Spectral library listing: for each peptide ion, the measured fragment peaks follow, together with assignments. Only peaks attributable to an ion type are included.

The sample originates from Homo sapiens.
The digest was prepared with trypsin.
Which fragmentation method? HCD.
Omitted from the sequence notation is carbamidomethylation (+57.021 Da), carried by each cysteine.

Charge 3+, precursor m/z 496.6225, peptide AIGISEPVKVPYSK
129.103 22 y1-H2O
130.087 9 y1-NH3
136.076 21 Y immonium
147.113 11 y1
157.134 100 a2
185.129 16 b2
234.145 15 y2
240.134 8 internal GIS-H2O
258.145 10 internal GIS
325.225 3 internal PVK
387.188 2 internal GISE
397.205 3 y3
424.291 6 internal PVKV
459.278 21 y8²⁺
476.254 2 y4-H2O
494.261 31 y4
514.789 3 y9-H2O²⁺
567.313 9 y10²⁺
567.815 10 y10²⁺ isotope
593.328 6 y5
652.372 20 y12²⁺
652.869 22 y12²⁺ isotope
721.426 3 y6
917.548 27 y8
1133.619 3 y10
Confidence in the match: near certain, 99%